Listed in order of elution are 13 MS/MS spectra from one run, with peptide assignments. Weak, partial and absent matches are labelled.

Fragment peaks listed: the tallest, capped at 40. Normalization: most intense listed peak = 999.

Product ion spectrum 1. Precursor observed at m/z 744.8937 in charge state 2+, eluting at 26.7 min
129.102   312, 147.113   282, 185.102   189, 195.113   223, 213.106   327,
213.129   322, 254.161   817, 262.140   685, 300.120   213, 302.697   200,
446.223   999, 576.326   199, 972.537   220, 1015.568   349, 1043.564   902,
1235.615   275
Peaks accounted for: {"147.113": "y1", "262.140": "y2", "446.223": "y4", "1235.615": "y12", "254.161": "b2", "576.326": "b5", "1043.564": "b10", "129.102": "y1-H2O", "1015.568": "a10", "195.113": "int. PP", "300.120": "int. PSD"}
Proposed peptide: PRPPQPVEAAPSDK (fairly confident)
Chemical formula: C65H105N19O21 | Bonds covered: 5 of 13

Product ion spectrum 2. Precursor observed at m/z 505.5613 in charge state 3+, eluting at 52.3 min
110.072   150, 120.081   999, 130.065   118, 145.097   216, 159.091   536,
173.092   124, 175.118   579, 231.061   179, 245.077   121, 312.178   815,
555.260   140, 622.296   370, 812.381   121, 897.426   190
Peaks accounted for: {"175.118": "y1", "312.178": "y2", "555.260": "y5", "812.381": "y7", "173.092": "b2", "145.097": "a2", "231.061": "int. DD", "245.077": "int. DE", "110.072": "imm. H", "159.091": "imm. W"}
Proposed peptide: ATDDEVAAWAGDHR selected as M+1 (fairly confident)
Chemical formula: C63H92N20O24 | Bonds covered: 5 of 13

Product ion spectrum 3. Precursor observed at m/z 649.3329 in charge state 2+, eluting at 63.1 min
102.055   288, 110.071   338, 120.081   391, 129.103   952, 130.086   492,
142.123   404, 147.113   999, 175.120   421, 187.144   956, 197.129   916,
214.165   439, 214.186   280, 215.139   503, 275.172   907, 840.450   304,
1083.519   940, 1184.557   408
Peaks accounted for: {"147.113": "y1", "275.172": "y3", "840.450": "y8", "1083.519": "y11", "1184.557": "y12", "215.139": "b2", "129.103": "y1-H2O", "130.086": "y1-NH3", "197.129": "b2-H2O", "187.144": "a2"}
Proposed peptide: ITAGDLTLTDGAK + a sodium ion in place of a proton (+21.982 Da) (site open) (tentative)

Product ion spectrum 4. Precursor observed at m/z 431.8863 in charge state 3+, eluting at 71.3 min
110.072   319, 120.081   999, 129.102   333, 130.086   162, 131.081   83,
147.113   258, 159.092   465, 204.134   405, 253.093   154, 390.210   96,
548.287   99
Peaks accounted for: {"147.113": "y1", "204.134": "y2", "390.210": "y3", "548.287": "y5", "129.102": "y1-H2O", "130.086": "y1-NH3", "253.093": "int. HD", "110.072": "imm. H", "120.081": "imm. F", "159.092": "imm. W"}
Proposed peptide: FVHDFVSAWGK selected as M+1 (fairly confident)
Chemical formula: C63H85N15O15 | Bonds covered: 4 of 10

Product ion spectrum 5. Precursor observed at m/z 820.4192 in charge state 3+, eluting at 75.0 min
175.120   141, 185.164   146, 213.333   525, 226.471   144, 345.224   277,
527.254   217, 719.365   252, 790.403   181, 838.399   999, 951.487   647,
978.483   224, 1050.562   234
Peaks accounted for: {"175.120": "y1", "345.224": "y3", "719.365": "y7", "790.403": "y8", "978.483": "y10", "527.254": "b5", "838.399": "b8", "951.487": "b9", "1050.562": "b10"}
Proposed peptide: RPTGDPVDIVITTDSTATTGDVAR selected as M+1 (fairly confident)
Chemical formula: C102H172N30O40 | Bonds covered: 9 of 23

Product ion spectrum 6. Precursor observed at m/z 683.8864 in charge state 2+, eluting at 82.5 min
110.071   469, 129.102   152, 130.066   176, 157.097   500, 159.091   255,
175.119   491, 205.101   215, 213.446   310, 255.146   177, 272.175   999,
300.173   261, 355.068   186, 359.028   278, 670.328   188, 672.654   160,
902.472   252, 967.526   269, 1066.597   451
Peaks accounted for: {"175.119": "y1", "670.328": "y5", "967.526": "y8", "1066.597": "y9", "300.173": "b2", "272.175": "a2", "110.071": "imm. H", "159.091": "imm. W"}
Proposed peptide: WIVALLETHQR selected as M+1 (leaning)

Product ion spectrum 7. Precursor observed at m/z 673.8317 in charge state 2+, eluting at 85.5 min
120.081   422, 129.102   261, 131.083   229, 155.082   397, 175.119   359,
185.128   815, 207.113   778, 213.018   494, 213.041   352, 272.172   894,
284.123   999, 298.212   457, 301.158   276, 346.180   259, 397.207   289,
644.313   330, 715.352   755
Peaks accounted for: {"175.119": "y1", "272.172": "y2", "644.313": "y5", "715.352": "y6", "207.113": "a2", "155.082": "int. PG", "185.128": "int. IA", "284.123": "int. PGE", "397.207": "int. PGEI", "120.081": "imm. F"}
Proposed peptide: SFPGEIAGWEPR selected as M+1 (leaning)

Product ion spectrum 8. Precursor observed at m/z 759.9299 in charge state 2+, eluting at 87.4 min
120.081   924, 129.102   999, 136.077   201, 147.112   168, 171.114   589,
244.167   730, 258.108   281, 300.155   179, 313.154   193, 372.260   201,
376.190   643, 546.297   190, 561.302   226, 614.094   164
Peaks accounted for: {"147.112": "y1", "244.167": "y2", "372.260": "y3", "171.114": "b2", "300.155": "b3", "129.102": "y1-H2O", "258.108": "int. GEA", "120.081": "imm. F"}
Proposed peptide: IGEAMDFVLAVKPK selected as M+1 (leaning)

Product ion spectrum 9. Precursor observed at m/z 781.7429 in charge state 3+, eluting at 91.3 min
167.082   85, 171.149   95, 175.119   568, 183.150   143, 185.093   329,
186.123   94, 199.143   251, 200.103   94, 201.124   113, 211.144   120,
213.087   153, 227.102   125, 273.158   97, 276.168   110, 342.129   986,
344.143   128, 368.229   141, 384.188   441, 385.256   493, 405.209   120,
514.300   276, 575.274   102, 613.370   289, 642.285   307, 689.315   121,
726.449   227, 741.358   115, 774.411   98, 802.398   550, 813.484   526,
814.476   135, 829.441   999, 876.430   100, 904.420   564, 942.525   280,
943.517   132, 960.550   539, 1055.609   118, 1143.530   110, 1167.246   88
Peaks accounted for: {"175.119": "y1", "276.168": "y2", "405.209": "y3", "829.441": "y7", "942.525": "y8", "1055.609": "y9", "642.285": "b6", "741.358": "b7", "904.420": "b8", "344.143": "int. VDE", "384.188": "int. PSAQ"}
Proposed peptide: RPSADDVYPSAQLLPLVDETR selected as M+1 (fairly confident)
Chemical formula: C102H164N28O35 | Bonds covered: 9 of 20

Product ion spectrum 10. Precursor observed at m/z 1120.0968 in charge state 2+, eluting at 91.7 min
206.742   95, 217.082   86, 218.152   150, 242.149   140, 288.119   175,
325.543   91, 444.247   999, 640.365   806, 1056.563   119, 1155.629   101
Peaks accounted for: {"218.152": "y2", "444.247": "y4", "640.365": "y6", "1056.563": "y10", "1155.629": "y11", "242.149": "b2", "217.082": "int. SE", "288.119": "int. SEA"}
Proposed peptide: LQSEAIDEVVVTDTVPVPEAK (fairly confident)
Chemical formula: C98H163N23O36 | Bonds covered: 6 of 20

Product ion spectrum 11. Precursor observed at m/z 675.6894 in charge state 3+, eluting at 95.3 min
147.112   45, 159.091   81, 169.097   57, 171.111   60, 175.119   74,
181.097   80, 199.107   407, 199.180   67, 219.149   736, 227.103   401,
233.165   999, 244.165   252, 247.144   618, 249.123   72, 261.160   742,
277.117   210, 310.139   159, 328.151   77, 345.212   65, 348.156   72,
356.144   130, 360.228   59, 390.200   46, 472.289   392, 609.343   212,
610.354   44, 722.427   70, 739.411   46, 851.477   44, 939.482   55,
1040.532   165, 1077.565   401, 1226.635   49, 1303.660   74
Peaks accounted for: {"175.119": "y1", "472.289": "y4", "609.343": "y5", "722.427": "y6", "851.477": "y7", "1077.565": "y9", "1303.660": "y11", "261.160": "b2", "233.165": "a2", "169.097": "int. AP", "199.107": "int. PE-CO", "227.103": "int. PE", "249.123": "int. FE-CO", "277.117": "int. FE", "348.156": "int. FEA", "356.144": "int. EPE", "390.200": "int. IFE"}
Proposed peptide: FLIFEAPEPEELHPVTR selected as M+1 (confident)
Chemical formula: C95H142N22O27 | Bonds covered: 8 of 16

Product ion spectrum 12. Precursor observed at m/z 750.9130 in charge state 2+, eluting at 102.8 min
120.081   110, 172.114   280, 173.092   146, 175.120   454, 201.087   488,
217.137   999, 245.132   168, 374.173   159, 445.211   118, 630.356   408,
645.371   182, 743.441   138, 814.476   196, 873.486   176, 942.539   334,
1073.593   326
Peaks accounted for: {"175.120": "y1", "630.356": "y6", "743.441": "y7", "814.476": "y8", "942.539": "y9", "245.132": "b2", "374.173": "b3", "445.211": "b4", "217.137": "a2", "173.092": "int. EA-CO", "201.087": "int. EA"}
Proposed peptide: MIEALQALGVGIER selected as M+1 (fairly confident)
Chemical formula: C65H114N18O20S | Bonds covered: 8 of 13

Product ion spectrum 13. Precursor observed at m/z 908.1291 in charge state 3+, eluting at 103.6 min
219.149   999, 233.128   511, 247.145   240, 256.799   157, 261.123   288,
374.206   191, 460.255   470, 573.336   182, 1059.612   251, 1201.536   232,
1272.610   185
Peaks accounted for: {"460.255": "y4", "573.336": "y5", "1059.612": "y9", "247.145": "b2", "1272.610": "b11", "219.149": "a2", "233.128": "int. PY-CO", "261.123": "int. PY", "374.206": "int. PYI"}
Proposed peptide: FVTDPERQEAVFEDPYILIANQK (tentative)

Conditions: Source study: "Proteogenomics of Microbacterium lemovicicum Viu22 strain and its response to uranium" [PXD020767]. The sample under study is from Microbacterium sp. LEw-1055. Proteins were proteolysed with trypsin. Instrument for these spectra: Q Exactive HF.